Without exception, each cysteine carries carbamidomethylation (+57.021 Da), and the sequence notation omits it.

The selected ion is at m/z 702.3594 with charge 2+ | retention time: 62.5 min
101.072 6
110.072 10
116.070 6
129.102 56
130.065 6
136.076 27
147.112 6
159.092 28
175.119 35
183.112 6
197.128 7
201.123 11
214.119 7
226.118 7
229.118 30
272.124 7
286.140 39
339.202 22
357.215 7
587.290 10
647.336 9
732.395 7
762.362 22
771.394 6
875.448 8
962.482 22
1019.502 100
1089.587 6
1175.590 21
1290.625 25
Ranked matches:
* IDGVGSLDEITER	0.90
Mods: none; Share of listed intensity explained: 61%; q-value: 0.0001; Measured neutral mass: 1402.704 Da; Residues whose order the peaks leave open: E9-E12
Peak identities: {"y9": 1019.502, "b3": 286.140, "y1": 175.119, "b2": 229.118, "y12": 1290.625, "y8": 962.482, "y6": 762.362, "y11": 1175.590, "a2": 201.123, "y5": 647.336, "y7": 875.448, "internal GVG": 214.119, "internal DGV": 272.124, "internal VGSL": 357.215}

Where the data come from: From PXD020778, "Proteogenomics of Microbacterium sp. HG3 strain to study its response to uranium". Sample: Microbacterium sp. The study examines the proteome of Microbacterium sp. HG3 exposed to 10 µM uranyl nitrate compared with unexposed control cultures. Samples were taken 30 min, 4 h and 24 h after exposure, and spectra were searched against a protein database derived from the strain's complete genome. Protease used: trypsin. The spectra were recorded on Q Exactive HF.